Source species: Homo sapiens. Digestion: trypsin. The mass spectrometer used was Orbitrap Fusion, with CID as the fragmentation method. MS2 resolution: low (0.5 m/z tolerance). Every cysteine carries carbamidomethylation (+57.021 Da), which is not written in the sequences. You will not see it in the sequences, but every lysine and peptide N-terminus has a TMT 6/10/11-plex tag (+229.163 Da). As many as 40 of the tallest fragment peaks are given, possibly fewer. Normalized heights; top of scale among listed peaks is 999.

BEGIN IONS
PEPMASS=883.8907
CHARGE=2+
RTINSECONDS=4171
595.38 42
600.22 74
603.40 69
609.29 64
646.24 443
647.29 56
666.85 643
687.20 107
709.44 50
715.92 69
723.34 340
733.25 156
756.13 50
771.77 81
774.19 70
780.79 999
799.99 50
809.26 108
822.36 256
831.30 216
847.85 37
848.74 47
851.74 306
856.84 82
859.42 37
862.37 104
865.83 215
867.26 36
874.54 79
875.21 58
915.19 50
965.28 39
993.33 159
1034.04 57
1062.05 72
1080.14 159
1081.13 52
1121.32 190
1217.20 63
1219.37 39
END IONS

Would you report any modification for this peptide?
The answer is no.

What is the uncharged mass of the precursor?
1765.767 Da, calculated as (m/z − 1.00728) × 2.

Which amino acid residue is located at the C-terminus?
Residue: serine (S).

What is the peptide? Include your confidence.
DWDSPYSHDLDTS
Probability: 0.99

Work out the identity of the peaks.
y6 687.20
y7 774.19
y10 1121.32
b3 646.24
b4 733.25
b6 993.33
b9^2 666.85
b10^2 723.34
b11^2 780.79
b12^2 831.30
y7-H2O 756.13
b11-H2O^2 771.77
b12-H2O^2 822.36
b3+i 647.29

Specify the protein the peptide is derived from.
5'-3' exonuclease PLD3 (PLD3, Q8IV08), residues 467 to 479.

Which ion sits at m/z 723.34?
For m/z 723.34, the assignment is b10^2: the first 10 residues (DWDSPYSHDL), charge 2+.

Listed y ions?
y6, y7 and y10.

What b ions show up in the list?
b3, b4, b6, b9, b10, b11 and b12.